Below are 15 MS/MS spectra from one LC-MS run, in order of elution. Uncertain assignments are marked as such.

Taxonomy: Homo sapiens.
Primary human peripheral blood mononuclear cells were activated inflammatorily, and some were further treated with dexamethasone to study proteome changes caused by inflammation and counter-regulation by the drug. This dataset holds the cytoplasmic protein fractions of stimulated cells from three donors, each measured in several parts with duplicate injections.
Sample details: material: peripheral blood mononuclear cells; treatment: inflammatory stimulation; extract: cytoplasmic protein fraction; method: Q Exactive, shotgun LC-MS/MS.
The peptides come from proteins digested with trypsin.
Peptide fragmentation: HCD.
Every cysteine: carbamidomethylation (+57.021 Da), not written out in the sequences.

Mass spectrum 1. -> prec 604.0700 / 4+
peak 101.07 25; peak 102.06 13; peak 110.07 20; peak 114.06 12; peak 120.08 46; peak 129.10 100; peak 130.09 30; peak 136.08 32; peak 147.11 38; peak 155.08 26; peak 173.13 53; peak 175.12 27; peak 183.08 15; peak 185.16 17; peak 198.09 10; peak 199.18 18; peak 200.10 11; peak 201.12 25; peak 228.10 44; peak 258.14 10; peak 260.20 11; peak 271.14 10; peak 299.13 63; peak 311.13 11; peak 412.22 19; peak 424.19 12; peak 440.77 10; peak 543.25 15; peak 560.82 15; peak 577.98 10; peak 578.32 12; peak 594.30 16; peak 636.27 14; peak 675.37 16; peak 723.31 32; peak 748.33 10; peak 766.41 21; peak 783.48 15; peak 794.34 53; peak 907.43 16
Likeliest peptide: QAQNPDQGPKLDLGFKEGQTIK picked at isotope +1 [0.60]; or another sequence or form [0.40]
Assigned peaks:
m/z 101.07: a1
m/z 102.06: Imm-E
m/z 120.08: Imm-F
m/z 129.10: y1-18
m/z 130.09: y1-17
m/z 147.11: y1
m/z 183.08: b2-17
m/z 200.10: b2
m/z 260.20: y2
m/z 311.13: b3-17
m/z 424.19: b4-18
m/z 560.82: y10(2+)
m/z 675.37: y6

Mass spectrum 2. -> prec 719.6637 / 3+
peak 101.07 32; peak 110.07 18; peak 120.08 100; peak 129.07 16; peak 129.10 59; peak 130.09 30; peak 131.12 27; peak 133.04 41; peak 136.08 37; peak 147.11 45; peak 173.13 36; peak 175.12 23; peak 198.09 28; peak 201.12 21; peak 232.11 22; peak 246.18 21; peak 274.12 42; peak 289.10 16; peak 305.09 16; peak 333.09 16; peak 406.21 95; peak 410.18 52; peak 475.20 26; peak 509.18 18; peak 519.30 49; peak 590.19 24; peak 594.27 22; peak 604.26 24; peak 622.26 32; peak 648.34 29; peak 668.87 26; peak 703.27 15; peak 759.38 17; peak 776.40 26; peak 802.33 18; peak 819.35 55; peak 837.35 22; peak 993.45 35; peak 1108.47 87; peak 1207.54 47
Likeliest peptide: LCGSGFQSIVN(+0.98)GCQEICVK [0.99]
Assigned peaks:
m/z 101.07: Imm-Q
m/z 120.08: Imm-F
m/z 129.10: y1-18
m/z 130.09: y1-17
m/z 133.04: Imm-C(cam)
m/z 147.11: y1
m/z 173.13: int(SI-28)
m/z 201.12: int(SI)
m/z 246.18: y2
m/z 274.12: b2
m/z 289.10: int(CQ)
m/z 305.09: int(CGS)
m/z 333.09: int(N(+0.98)GC)
m/z 406.21: y3
m/z 475.20: b5
m/z 519.30: y4
m/z 594.27: a6
m/z 604.26: b6-18
m/z 622.26: b6
m/z 648.34: y5
m/z 759.38: y6-17
m/z 776.40: y6
m/z 819.35: b8-18
m/z 837.35: b8
m/z 993.45: y8
m/z 1108.47: y9
m/z 1207.54: y10

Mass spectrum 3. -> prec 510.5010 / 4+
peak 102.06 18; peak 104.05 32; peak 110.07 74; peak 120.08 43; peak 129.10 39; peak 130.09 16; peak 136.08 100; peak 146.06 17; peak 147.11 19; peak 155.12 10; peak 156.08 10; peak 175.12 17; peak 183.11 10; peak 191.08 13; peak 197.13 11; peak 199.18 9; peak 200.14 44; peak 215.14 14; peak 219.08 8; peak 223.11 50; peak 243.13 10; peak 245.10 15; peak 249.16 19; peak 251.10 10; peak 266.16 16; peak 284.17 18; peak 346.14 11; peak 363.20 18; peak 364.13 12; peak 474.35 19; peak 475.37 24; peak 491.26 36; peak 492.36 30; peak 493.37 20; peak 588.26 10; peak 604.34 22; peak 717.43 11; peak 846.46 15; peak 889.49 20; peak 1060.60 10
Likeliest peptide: MSYLELM(+15.99)EHPFFTLHK [0.90]
Assigned peaks:
m/z 102.06: Imm-E
m/z 104.05: Imm-M
m/z 110.07: Imm-H
m/z 120.08: Imm-F
m/z 129.10: y1-18
m/z 130.09: y1-17
m/z 136.08: Imm-Y
m/z 147.11: y1
m/z 191.08: a2
m/z 219.08: b2
m/z 266.16: y2-18
m/z 284.17: y2
m/z 364.13: b3-18
m/z 889.49: y7

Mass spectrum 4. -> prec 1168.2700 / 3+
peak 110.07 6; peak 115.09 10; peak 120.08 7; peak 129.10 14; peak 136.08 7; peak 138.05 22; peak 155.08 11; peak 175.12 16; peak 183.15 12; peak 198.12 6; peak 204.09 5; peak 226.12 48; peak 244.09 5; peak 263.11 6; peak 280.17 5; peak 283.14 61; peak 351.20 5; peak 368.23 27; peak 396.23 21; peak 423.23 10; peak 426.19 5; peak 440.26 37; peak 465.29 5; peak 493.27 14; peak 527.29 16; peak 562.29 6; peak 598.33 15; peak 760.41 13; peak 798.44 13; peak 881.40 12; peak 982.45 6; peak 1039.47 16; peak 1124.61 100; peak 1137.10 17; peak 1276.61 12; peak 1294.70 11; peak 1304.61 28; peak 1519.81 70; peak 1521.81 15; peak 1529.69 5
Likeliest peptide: VSGEEELHTGPPAPQGPLSVPQGLPTQSLASPPAR picked at isotope +1 [0.85]; or another sequence or form [0.15]
Assigned peaks:
m/z 110.07: Imm-H
m/z 155.08: int(GP)
m/z 175.12: y1
m/z 226.12: b3-18
m/z 283.14: int(PQG)
m/z 423.23: y4-17
m/z 440.26: y4
m/z 493.27: int(PQGPL)
m/z 527.29: y5
m/z 598.33: y6
m/z 760.41: y15(2+)
m/z 798.44: y8
m/z 881.40: b8
m/z 982.45: b9
m/z 1039.47: b10
m/z 1124.61: y11
m/z 1276.61: a13
m/z 1294.70: y13
m/z 1304.61: b13
m/z 1519.81: y15

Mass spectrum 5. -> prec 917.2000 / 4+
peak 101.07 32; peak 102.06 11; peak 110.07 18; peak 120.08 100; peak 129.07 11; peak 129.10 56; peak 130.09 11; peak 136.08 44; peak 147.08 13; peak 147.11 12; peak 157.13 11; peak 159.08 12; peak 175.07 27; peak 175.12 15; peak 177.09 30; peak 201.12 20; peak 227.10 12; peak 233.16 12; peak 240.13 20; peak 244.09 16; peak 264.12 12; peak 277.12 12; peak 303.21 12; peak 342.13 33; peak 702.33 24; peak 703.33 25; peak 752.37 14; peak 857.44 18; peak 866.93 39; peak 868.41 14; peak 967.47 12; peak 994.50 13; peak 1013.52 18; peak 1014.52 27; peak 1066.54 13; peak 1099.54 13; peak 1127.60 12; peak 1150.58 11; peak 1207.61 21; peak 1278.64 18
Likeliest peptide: IATKNDVDVQ(+0.98)IDQESYLPEDIAGGVEIYNGDRK [0.40]; or IATKNDVDVQIDQ(+0.98)ESYLPEDIAGGVEIYNGDRK [0.40]; or another sequence or form [0.20]
The site of the modification is ambiguous.
Assigned peaks, assuming the first:
m/z 101.07: Imm-Q
m/z 102.06: Imm-E
m/z 129.10: y1-18
m/z 130.09: y1-17
m/z 136.08: Imm-Y
m/z 147.11: y1
m/z 157.13: a2
m/z 303.21: y2
m/z 342.13: int(PED)
m/z 752.37: y6
m/z 857.44: b8
m/z 866.93: y16(2+)
m/z 967.47: b17(2+)
m/z 994.50: y8
m/z 1150.58: y10
m/z 1207.61: y11
m/z 1278.64: y12

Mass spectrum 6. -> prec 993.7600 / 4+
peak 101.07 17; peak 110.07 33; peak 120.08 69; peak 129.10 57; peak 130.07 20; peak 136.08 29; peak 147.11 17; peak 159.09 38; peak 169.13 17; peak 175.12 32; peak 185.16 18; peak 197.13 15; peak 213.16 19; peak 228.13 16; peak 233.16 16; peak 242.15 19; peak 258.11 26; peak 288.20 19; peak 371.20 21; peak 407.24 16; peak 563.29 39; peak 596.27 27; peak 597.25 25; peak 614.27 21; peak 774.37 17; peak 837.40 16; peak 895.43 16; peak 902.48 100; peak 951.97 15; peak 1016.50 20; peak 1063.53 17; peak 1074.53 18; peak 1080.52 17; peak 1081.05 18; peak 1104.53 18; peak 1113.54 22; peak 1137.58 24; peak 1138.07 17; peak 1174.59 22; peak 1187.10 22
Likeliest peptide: QELNEPPKQSTSFLVLQEILESEEKGDPNKPSGFR picked at isotope +1 [0.85]; or another sequence or form [0.15]
Assigned peaks:
m/z 101.07: a1
m/z 120.08: Imm-F
m/z 175.12: y1
m/z 185.16: int(LV-28)
m/z 213.16: int(LV)
m/z 228.13: int(LN)
m/z 242.15: int(LQ)
m/z 258.11: b2
m/z 371.20: b3
m/z 563.29: y5
m/z 596.27: b5-18
m/z 597.25: b5-17
m/z 614.27: b5
m/z 774.37: y14(2+)
m/z 895.43: y16(2+)
m/z 902.48: y8
m/z 951.97: y17(2+)
m/z 1016.50: y18(2+)
m/z 1074.53: y10
m/z 1080.52: y19(2+)

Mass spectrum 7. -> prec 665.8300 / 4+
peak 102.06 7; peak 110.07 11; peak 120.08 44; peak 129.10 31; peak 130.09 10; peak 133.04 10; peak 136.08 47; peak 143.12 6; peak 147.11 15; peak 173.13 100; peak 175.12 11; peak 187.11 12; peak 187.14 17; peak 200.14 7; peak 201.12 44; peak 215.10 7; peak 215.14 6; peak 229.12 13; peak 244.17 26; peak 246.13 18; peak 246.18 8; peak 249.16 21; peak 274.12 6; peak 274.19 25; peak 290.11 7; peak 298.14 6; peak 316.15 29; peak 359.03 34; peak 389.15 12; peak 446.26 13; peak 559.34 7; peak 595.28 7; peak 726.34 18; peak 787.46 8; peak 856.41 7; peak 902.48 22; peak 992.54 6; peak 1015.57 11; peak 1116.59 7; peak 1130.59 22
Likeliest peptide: YICLDVANGYSEHFVEFVKDVR [0.55]; or DFMTPLHVAAERAHNDVMEVLHK [0.10]; or another sequence or form [0.35]
Another sequence also explains some of the peaks.
Assigned peaks, assuming the first:
m/z 102.06: Imm-E
m/z 110.07: Imm-H
m/z 120.08: Imm-F
m/z 133.04: Imm-C(cam)
m/z 136.08: Imm-Y
m/z 175.12: y1
m/z 249.16: a2
m/z 274.19: y2
m/z 389.15: int(CLD)
m/z 856.41: y14(2+)

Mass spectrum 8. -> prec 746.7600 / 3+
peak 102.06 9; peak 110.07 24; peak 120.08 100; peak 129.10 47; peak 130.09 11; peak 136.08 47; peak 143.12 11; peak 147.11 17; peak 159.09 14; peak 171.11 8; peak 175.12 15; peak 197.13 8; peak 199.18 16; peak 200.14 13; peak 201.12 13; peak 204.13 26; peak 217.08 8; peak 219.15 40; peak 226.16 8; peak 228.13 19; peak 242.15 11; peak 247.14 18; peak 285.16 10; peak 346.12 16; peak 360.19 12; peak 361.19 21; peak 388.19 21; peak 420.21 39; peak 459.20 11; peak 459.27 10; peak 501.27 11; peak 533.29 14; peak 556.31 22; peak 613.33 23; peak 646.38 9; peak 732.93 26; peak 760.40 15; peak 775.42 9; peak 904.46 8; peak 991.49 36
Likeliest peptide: FVNLGIEPPKGVLLFGPPGTGK picked at isotope +1 [0.90]
Assigned peaks:
m/z 102.06: Imm-E
m/z 120.08: Imm-F
m/z 129.10: y1-18
m/z 130.09: y1-17
m/z 147.11: y1
m/z 204.13: y2
m/z 219.15: a2
m/z 247.14: b2
m/z 285.16: int(NLG)
m/z 361.19: b3
m/z 556.31: y6
m/z 613.33: y7
m/z 732.93: y15(2+)
m/z 760.40: y8

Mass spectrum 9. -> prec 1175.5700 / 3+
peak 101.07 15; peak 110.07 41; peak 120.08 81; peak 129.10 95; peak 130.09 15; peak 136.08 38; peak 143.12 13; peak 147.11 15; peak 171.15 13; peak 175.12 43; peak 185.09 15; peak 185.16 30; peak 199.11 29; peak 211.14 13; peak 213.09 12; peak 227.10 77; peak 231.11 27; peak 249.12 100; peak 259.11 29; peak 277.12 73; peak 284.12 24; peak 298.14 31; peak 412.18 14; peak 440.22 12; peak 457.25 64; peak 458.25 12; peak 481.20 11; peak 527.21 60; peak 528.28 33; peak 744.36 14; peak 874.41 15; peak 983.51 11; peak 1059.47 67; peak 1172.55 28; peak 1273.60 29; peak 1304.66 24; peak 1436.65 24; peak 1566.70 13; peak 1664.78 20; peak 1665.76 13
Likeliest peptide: EFLPEGQDIGAFVAEQKVEYTLGEESEAPGQR picked at isotope +1 [0.90]
Assigned peaks:
m/z 101.07: Imm-Q
m/z 120.08: Imm-F
m/z 136.08: Imm-Y
m/z 175.12: y1
m/z 199.11: int(PE-28)
m/z 211.14: int(LP)
m/z 227.10: int(PE)
m/z 249.12: a2
m/z 259.11: b2-18
m/z 277.12: b2
m/z 284.12: int(PEG)
m/z 298.14: int(EAP)
m/z 412.18: int(PEGQ)
m/z 440.22: y4-17
m/z 457.25: y4
m/z 527.21: int(PEGQD)
m/z 528.28: y5
m/z 744.36: y7
m/z 1059.47: y10
m/z 1172.55: y11
m/z 1273.60: y12
m/z 1304.66: y24(2+)
m/z 1436.65: y13
m/z 1664.78: y15

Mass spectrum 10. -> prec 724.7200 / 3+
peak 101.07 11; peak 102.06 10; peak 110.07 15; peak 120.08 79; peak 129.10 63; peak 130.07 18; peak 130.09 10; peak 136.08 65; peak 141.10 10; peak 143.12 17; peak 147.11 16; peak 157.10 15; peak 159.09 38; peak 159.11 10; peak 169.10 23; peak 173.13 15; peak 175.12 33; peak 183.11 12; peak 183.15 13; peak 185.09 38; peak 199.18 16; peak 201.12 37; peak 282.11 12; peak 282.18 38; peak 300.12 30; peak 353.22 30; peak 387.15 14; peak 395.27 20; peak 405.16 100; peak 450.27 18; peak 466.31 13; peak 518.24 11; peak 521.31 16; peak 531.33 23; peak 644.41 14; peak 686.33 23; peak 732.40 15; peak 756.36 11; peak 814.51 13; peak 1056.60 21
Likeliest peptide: ETSVTPSNLWGGQGLLGVSIR picked at isotope +1 [0.85]; or another sequence or form [0.15]
Assigned peaks:
m/z 101.07: Imm-Q
m/z 102.06: a1
m/z 159.09: Imm-W
m/z 175.12: y1
m/z 300.12: b3-18
m/z 518.24: b5
m/z 531.33: y5
m/z 644.41: y6
m/z 814.51: y8

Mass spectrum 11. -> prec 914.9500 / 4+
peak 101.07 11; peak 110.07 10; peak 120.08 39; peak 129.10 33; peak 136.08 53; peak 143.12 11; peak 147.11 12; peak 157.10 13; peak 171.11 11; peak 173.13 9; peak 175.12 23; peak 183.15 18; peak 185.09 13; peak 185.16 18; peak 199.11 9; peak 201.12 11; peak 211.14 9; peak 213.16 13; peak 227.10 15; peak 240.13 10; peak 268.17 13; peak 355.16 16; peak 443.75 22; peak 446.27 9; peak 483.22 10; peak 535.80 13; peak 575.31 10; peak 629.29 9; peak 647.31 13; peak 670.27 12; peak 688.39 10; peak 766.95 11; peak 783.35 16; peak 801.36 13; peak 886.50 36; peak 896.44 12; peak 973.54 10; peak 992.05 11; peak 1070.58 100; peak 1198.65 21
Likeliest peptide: EGSLGDELLPLGYSEPEQQEGASAGAPSPTLELASR picked at isotope +1 [0.90]
Assigned peaks:
m/z 101.07: Imm-Q
m/z 136.08: Imm-Y
m/z 143.12: int(LG-28)
m/z 157.10: int(PS-28)
m/z 171.11: int(LG)
m/z 173.13: int(SL-28)
m/z 175.12: y1
m/z 183.15: int(LP-28)
m/z 185.09: int(PS)
m/z 199.11: int(PT)
m/z 201.12: int(SL)
m/z 211.14: int(LP)
m/z 227.10: int(EP)
m/z 268.17: int(PLG)
m/z 355.16: int(PEQ)
m/z 443.75: y8(2+)
m/z 446.27: y4
m/z 483.22: int(PEQQ)
m/z 535.80: y10(2+)
m/z 575.31: y5
m/z 647.31: int(PLGYSE)
m/z 670.27: b7-18
m/z 688.39: y6
m/z 783.35: b8-18
m/z 801.36: b8
m/z 886.50: y8
m/z 896.44: b9-18
m/z 973.54: y9
m/z 1070.58: y10
m/z 1198.65: y12

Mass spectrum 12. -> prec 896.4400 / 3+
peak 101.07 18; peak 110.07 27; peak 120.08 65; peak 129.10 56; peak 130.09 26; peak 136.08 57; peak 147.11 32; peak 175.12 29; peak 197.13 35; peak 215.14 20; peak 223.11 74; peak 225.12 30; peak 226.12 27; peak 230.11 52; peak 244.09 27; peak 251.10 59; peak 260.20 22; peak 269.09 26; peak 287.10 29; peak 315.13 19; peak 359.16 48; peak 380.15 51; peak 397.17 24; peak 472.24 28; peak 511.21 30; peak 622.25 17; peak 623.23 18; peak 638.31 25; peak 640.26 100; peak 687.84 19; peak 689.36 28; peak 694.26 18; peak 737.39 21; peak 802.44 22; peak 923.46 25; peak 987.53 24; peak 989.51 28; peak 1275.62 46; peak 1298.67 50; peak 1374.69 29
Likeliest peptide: Q(+0.98)LGDNEAITQEIVGCAHLENYALK [0.60]; or QLGDNEAITQEIVGCAHLENYALK picked at isotope +1 [0.15]; or QLGDN(+0.98)EAITQEIVGCAHLENYALK [0.10]
Assigned peaks, assuming the first:
m/z 101.07: Imm-Q
m/z 110.07: Imm-H
m/z 129.10: y1-18
m/z 130.09: y1-17
m/z 136.08: Imm-Y
m/z 147.11: y1
m/z 215.14: a2
m/z 225.12: b2-18
m/z 230.11: int(TQ)
m/z 244.09: int(NE)
m/z 260.20: y2
m/z 287.10: int(GDN)
m/z 315.13: int(NEA)
m/z 359.16: int(TQE)
m/z 397.17: b4-18
m/z 472.24: int(ITQE)
m/z 511.21: b5-18
m/z 638.31: y11(2+)
m/z 640.26: b6-18
m/z 687.84: y12(2+)
m/z 737.39: y6
m/z 923.46: y16(2+)
m/z 987.53: y8
m/z 1275.62: y11
m/z 1374.69: y12

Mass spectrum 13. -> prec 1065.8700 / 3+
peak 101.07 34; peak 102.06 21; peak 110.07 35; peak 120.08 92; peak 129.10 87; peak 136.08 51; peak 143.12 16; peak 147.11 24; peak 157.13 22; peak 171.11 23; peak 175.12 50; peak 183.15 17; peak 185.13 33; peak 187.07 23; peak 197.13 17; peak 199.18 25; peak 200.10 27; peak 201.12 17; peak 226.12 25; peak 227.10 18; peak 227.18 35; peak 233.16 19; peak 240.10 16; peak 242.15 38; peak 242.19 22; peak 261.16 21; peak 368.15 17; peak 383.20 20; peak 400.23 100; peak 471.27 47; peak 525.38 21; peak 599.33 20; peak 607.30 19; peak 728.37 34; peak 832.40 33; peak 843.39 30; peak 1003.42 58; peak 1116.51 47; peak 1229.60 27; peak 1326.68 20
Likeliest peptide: FLSAFHEPQVGLIQ(+0.98)AAQQLLCDEQAPQR [0.25]; or FLSAFHEPQVGLIQAAQ(+0.98)QLLCDEQAPQR [0.20]; or FLSAFHEPQVGLIQAAQQLLCDEQAPQR picked at isotope +1 [0.20]; or FLSAFHEPQVGLIQAAQQ(+0.98)LLCDEQAPQR [0.20]
Assigned peaks, assuming the first:
m/z 101.07: Imm-Q
m/z 102.06: Imm-E
m/z 110.07: Imm-H
m/z 120.08: Imm-F
m/z 143.12: int(GL-28)
m/z 171.11: int(GL)
m/z 175.12: y1
m/z 199.18: int(LI-28)
m/z 200.10: int(AQ)
m/z 201.12: int(LS)
m/z 226.12: int(PQ)
m/z 227.10: int(EP)
m/z 227.18: int(LI)
m/z 233.16: a2
m/z 242.15: int(QL)
m/z 261.16: b2
m/z 383.20: y3-17
m/z 400.23: y3
m/z 471.27: y4
m/z 599.33: y5
m/z 607.30: b11(2+)
m/z 728.37: y6
m/z 832.40: b7
m/z 843.39: y7
m/z 1003.42: y8
m/z 1116.51: y9
m/z 1229.60: y10
m/z 1326.68: b12

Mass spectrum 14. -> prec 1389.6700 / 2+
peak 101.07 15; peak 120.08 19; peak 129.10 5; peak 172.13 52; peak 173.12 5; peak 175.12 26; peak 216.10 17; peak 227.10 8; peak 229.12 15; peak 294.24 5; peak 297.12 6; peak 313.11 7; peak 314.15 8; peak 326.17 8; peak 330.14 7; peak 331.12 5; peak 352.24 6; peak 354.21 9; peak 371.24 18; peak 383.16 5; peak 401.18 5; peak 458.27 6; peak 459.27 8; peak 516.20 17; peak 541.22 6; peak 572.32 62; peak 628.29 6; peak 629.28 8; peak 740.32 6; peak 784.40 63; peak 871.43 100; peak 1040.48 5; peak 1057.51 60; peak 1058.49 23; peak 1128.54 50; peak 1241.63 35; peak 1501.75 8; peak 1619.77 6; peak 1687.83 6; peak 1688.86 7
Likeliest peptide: LDSQNAQGFEWLFLAWSPDNSPVR picked at isotope +1 [0.90]
Assigned peaks:
m/z 101.07: Imm-Q
m/z 120.08: Imm-F
m/z 175.12: y1
m/z 216.10: int(SQ)
m/z 229.12: b2
m/z 313.11: int(DSQ-18)
m/z 314.15: int(QNA)
m/z 330.14: int(SQN)
m/z 331.12: int(DSQ)
m/z 354.21: y3-17
m/z 371.24: y3
m/z 401.18: int(SQNA)
m/z 458.27: y4
m/z 541.22: b5-17
m/z 572.32: y5
m/z 740.32: b7-17
m/z 784.40: y7
m/z 871.43: y8
m/z 1040.48: y9-17
m/z 1057.51: y9
m/z 1128.54: y10
m/z 1241.63: y11

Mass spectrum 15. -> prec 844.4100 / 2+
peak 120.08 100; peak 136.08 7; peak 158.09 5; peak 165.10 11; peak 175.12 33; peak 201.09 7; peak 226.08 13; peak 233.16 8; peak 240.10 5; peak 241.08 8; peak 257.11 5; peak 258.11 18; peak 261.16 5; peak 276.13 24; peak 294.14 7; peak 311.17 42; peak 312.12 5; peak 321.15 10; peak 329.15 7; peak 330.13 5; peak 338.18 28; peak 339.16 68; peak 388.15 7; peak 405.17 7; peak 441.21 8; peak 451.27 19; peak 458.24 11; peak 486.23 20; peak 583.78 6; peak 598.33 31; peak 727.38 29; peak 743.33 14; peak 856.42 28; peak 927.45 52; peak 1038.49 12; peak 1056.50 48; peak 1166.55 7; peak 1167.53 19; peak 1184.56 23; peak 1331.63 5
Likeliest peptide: QNLFQEAEEFLYR picked at isotope +1 [0.90]
Assigned peaks:
m/z 120.08: Imm-F
m/z 136.08: Imm-Y
m/z 158.09: y1-17
m/z 175.12: y1
m/z 201.09: int(EA)
m/z 226.08: b2-17
m/z 233.16: int(LF-28)
m/z 240.10: int(QE-18)
m/z 258.11: int(QE)
m/z 261.16: int(LF)
m/z 276.13: int(FQ)
m/z 321.15: y2-17
m/z 329.15: int(QEA)
m/z 338.18: y2
m/z 339.16: b3-17
m/z 405.17: int(FQE)
m/z 451.27: y3
m/z 486.23: b4-17
m/z 583.78: y9-18(2+)
m/z 598.33: y4
m/z 727.38: y5
m/z 743.33: b6-17
m/z 856.42: y6
m/z 927.45: y7
m/z 1038.49: y8-18
m/z 1056.50: y8
m/z 1166.55: y9-18
m/z 1167.53: y9-17
m/z 1184.56: y9
m/z 1331.63: y10